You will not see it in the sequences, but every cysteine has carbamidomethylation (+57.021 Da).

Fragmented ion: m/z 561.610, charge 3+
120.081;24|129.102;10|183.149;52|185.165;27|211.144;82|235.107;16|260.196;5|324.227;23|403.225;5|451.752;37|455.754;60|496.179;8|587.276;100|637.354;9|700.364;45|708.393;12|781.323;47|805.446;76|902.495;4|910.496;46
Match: WVHDDQPPATFELK, 90%
Monoisotopic mass: 1681.8100 Da
Organism: Pseudomonas putida
Annotation: 120.081 is Imm-F; 129.102 is y(1)-H2O; 260.196 is y(2); 403.225 is y(7)^2; 451.752 is y(8)^2; 496.179 is int(HDDQ); 637.354 is y(5); 708.393 is y(6); 781.323 is b(6); 805.446 is y(7); 902.495 is y(8)

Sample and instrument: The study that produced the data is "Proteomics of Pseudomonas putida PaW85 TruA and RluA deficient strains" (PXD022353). The sample comes from Pseudomonas putida KT2440. Sample conditions: strain: PaW85 (KT2440 isogenic); material: whole cells; genotype: truA deletion; medium: M9 glucose + casamino acids; time: mid-log phase. Peptides were generated by digestion with trypsin. The experiment used LTQ Orbitrap XL as its mass spectrometer.